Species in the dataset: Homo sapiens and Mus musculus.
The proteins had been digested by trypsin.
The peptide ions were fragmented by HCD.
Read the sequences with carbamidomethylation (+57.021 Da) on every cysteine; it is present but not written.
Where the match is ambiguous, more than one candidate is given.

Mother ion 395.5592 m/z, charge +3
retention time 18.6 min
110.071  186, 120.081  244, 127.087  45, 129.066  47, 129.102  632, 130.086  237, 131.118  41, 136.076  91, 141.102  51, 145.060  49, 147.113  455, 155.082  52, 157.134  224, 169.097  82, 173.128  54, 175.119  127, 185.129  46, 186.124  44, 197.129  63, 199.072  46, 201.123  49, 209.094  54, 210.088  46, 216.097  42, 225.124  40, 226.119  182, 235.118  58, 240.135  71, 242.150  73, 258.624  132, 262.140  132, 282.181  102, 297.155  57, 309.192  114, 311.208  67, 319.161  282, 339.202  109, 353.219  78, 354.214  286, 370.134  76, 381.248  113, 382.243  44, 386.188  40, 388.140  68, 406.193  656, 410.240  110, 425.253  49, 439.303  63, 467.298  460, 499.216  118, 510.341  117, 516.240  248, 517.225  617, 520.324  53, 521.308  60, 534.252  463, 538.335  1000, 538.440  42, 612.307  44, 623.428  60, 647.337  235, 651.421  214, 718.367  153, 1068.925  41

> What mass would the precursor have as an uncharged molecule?
The calculation (m/z − 1.00728) × 3 returns 1183.656 Da.

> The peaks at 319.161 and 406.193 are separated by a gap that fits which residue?
Gap 87.032: serine (S), residue mass 87.032.

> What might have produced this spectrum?
KGPALAIQSGDK
P(correct): 99%

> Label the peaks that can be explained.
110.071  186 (unassigned), 120.081  244 (unassigned), 127.087  45 (internal-GP-CO), 129.066  47 (unassigned), 129.102  632 (y1-H2O), 130.086  237 (y1-NH3), 131.118  41 (unassigned), 136.076  91 (unassigned), 141.102  51 (unassigned), 145.060  49 (internal-SG), 147.113  455 (y1), 155.082  52 (internal-GP), 157.134  224 (internal-AL-CO), 169.097  82 (b2-NH3), 173.128  54 (unassigned), 175.119  127 (unassigned), 185.129  46 (internal-AL), 186.124  44 (b2), 197.129  63 (unassigned), 199.072  46 (unassigned), 201.123  49 (unassigned), 209.094  54 (unassigned), 210.088  46 (unassigned), 216.097  42 (internal-QS), 225.124  40 (unassigned), 226.119  182 (internal-GPA), 235.118  58 (unassigned), 240.135  71 (unassigned), 242.150  73 (internal-IQ), 258.624  132 (y5-H2O^2+), 262.140  132 (y2), 282.181  102 (internal-PAL), 297.155  57 (unassigned), 309.192  114 (unassigned), 311.208  67 (unassigned), 319.161  282 (y3), 339.202  109 (internal-GPAL), 353.219  78 (internal-PALA), 354.214  286 (b4), 370.134  76 (unassigned), 381.248  113 (unassigned), 382.243  44 (unassigned), 386.188  40 (unassigned), 388.140  68 (unassigned), 406.193  656 (y4), 410.240  110 (unassigned), 425.253  49 (unassigned), 439.303  63 (a5), 467.298  460 (b5), 499.216  118 (unassigned), 510.341  117 (a6), 516.240  248 (y5-H2O), 517.225  617 (y5-NH3), 520.324  53 (b6-H2O), 521.308  60 (b6-NH3), 534.252  463 (y5), 538.335  1000 (b6), 538.440  42 (unassigned), 612.307  44 (unassigned), 623.428  60 (a7), 647.337  235 (y6), 651.421  214 (b7), 718.367  153 (y7), 1068.925  41 (unassigned)

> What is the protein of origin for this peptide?
RNA-binding protein 14 (Rbm14, Q8C2Q3, Mus musculus), residues 153 to 164; the same sequence is also encoded elsewhere (other genes: 1).